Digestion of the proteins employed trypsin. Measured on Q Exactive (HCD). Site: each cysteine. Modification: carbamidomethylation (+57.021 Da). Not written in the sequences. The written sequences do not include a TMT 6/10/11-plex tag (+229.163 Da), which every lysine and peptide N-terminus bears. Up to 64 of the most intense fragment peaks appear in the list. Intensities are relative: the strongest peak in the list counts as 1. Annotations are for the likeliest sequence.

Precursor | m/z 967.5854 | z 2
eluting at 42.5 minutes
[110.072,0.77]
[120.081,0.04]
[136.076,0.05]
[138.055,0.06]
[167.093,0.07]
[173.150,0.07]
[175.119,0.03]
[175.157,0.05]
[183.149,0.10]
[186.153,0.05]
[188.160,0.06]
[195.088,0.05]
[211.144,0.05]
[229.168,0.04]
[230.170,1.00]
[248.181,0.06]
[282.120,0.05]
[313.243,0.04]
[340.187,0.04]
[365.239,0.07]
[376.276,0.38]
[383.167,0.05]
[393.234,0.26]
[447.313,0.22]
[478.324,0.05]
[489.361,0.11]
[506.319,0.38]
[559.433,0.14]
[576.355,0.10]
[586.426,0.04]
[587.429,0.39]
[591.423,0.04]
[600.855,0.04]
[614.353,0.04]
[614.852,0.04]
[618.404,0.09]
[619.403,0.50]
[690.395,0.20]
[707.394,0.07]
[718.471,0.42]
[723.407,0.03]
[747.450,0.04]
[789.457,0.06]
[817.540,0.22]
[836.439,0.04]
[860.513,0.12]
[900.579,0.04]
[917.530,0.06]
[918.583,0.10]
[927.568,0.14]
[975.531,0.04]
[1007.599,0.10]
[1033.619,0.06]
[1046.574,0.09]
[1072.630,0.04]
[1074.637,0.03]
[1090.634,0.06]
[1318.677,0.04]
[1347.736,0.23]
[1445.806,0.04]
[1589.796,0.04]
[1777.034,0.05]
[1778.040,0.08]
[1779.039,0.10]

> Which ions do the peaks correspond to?
376.276: y_1
489.361: y_2
618.404: y_3
747.450: y_4
1007.599: y_6
1347.736: y_9
587.429: b_1
927.568: b_4
1074.637: b_5
1445.806: b_8
723.407: b_8++
559.433: a_1
120.081: imm. F
230.170: tag ion

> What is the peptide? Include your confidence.
KPQDFLEELK (confidence 0.99)

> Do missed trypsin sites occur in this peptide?
No, none.

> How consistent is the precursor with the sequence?
Against the calculated m/z of 967.5819, the error is +3.6 ppm.

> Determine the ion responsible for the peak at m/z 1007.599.
Peak m/z 1007.599 -> y_6: the last 6 residues (FLEELK), charge 1+.

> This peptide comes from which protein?
Thrombospondin-4 (THBS4, P35443), residues 178 to 187.